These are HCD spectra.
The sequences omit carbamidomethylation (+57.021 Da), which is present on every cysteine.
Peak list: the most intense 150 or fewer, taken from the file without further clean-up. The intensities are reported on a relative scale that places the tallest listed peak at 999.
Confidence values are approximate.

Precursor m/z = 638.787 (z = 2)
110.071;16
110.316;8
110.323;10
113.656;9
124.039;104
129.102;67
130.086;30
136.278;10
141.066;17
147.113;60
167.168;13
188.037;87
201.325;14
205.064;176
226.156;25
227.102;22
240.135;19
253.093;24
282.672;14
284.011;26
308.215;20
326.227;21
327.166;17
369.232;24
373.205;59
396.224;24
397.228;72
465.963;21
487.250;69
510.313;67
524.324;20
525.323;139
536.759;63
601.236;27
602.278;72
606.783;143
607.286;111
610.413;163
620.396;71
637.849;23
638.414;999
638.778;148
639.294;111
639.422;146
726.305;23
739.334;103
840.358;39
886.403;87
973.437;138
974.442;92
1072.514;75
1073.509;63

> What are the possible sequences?
GM(ox)VSFHDNPEK
ID confidence: firm

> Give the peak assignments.
147.113 y1 +K | 373.205 y3 +PE | 487.250 y4 +N | 602.278 y5 +D | 739.334 y6 +H | 886.403 y7 +F | 973.437 y8 +S | 1072.514 y9 +V | 536.759 y9(2+) | 205.064 b2 +GM(ox) | 129.102 y1-18 | 130.086 y1-17 | 141.066 b2-64 | 240.135 b3-64 | 327.166 b4-64 | 840.358 b8-64 | 606.783 parent-64(2+) | 227.102 internal-PE | 253.093 internal-HD | 110.071 H immonium | 607.286 parent-64(2+)+i | 974.442 y8+i | 1073.509 y9+i

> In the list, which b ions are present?
b2.